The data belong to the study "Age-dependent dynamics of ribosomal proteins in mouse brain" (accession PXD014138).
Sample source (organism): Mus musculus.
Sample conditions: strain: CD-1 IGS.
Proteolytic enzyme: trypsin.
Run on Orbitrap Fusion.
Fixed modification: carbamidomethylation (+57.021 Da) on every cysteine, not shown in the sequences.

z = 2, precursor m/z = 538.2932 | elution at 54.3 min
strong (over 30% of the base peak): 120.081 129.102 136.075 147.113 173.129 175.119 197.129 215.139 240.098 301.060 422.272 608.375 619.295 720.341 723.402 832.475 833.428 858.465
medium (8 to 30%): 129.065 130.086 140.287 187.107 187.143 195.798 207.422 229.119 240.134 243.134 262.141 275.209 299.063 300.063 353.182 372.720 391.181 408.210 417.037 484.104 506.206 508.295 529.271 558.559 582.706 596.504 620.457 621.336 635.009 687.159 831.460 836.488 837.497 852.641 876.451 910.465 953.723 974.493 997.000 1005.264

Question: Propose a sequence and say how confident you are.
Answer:
1. [-17.0265]-QQLDSVFKK	very high

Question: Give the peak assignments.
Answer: Imm-F (120.081); y1-H2O (129.102); y1-NH3 (130.086); y1 (147.113); b2 (240.098); y2 (275.209); b3 (353.182); y3 (422.272); y5 (608.375); y6 (723.402); y7 (836.488)

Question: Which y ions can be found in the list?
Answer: y1, y2, y3, y5, y6 and y7.

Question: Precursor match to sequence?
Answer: The computed m/z is 538.2928; the error is therefore +0.8 ppm.

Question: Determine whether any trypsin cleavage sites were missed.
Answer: The peptide has 1, after K8.

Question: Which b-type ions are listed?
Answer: b2 and b3.